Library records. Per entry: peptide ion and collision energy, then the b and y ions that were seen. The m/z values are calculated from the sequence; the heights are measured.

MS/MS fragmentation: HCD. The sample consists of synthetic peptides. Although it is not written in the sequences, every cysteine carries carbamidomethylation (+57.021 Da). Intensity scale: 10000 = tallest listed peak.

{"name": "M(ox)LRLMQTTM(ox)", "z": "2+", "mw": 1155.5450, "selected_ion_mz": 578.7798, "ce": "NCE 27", "ms2": [[166.053,10000,"y1"],[261.127,925,"b2"],[267.101,1600,"y2"],[368.149,188,"y3"],[445.733,255,"b7++"],[496.207,199,"y4"],[496.257,230,"b8++"],[661.352,817,"b5"],[789.411,1237,"b6"],[890.459,1597,"b7"],[991.506,3713,"b8"]]}

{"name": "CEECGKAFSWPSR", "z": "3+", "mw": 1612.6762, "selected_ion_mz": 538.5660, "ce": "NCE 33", "ms2": [[175.119,3918,"y1"],[180.106,1177,"y3++"],[262.151,517,"y2"],[290.081,3486,"b2"],[359.204,10000,"y3"],[419.123,1759,"b3"],[489.761,757,"y8++"],[518.272,1068,"y9++"],[545.283,3245,"y4"],[598.287,2959,"y10++"],[632.315,7563,"y5"],[636.175,480,"b5"],[662.809,3289,"y11++"],[727.330,1709,"y12++"],[779.383,4531,"y6"],[835.307,628,"b7"],[850.421,4448,"y7"],[1069.408,574,"b9"]]}

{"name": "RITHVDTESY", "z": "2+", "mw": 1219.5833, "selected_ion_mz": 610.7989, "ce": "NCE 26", "ms2": [[182.081,1829,"y1"],[269.113,3657,"y2"],[270.192,328,"b2"],[304.187,360,"b5++"],[361.701,1932,"b6++"],[371.240,667,"b3"],[398.156,463,"y3"],[412.225,2361,"b7++"],[476.746,9614,"b8++"],[499.203,424,"y4"],[508.299,1887,"b4"],[520.262,10000,"b9++"],[607.367,4097,"b5"],[614.230,493,"y5"],[713.299,286,"y6"],[722.394,2976,"b6"],[823.442,1461,"b7"],[850.358,515,"y7"],[951.405,437,"y8"],[952.485,4070,"b8"],[1039.517,1082,"b9"]]}